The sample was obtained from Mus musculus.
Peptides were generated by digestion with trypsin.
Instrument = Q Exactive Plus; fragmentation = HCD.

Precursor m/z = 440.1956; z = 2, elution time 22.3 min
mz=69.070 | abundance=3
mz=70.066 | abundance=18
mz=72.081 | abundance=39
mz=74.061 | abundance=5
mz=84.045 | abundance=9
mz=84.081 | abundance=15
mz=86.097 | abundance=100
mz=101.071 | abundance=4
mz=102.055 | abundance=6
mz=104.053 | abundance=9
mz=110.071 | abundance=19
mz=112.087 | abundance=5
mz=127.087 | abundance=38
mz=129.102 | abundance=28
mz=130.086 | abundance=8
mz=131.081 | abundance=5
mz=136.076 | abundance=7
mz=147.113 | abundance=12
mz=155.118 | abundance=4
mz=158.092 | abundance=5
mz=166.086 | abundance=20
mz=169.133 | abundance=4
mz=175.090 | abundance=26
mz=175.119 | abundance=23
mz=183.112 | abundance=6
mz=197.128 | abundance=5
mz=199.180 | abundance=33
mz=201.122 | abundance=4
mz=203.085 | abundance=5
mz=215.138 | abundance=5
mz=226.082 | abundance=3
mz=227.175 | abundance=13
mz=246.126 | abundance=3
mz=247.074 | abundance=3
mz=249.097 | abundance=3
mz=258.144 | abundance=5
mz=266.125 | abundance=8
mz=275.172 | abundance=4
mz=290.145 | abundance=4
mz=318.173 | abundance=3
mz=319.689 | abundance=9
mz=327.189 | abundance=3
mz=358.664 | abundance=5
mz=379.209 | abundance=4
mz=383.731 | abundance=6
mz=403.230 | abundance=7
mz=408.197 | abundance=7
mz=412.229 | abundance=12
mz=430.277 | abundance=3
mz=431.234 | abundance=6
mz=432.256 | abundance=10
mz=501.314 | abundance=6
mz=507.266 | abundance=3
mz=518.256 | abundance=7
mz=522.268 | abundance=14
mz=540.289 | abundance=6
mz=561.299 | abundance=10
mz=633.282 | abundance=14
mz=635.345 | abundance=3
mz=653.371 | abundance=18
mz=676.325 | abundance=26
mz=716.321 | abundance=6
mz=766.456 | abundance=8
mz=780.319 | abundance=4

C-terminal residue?
R, arginine.

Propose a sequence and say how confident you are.
VM(ox)DDLDR [99%]

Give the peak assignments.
{"86.097": "L/I immonium", "72.081": "V immonium", "175.119": "y1", "633.282": "y5", "104.053": "M immonium", "408.197": "p-CH4SO²⁺", "403.230": "y3", "518.256": "y4", "183.112": "b2-CH4SO", "716.321": "y6-CH4SO", "158.092": "y1-NH3", "112.087": "R-NH3 immonium", "780.319": "y6", "290.145": "y2"}
Probably co-isolated: ILIQHQK, charge 2, m/z 440.27; its peaks: y1 147.113, b2 227.175, y2 275.172, y3 412.229, y4 540.289, y5 653.371, y6 766.456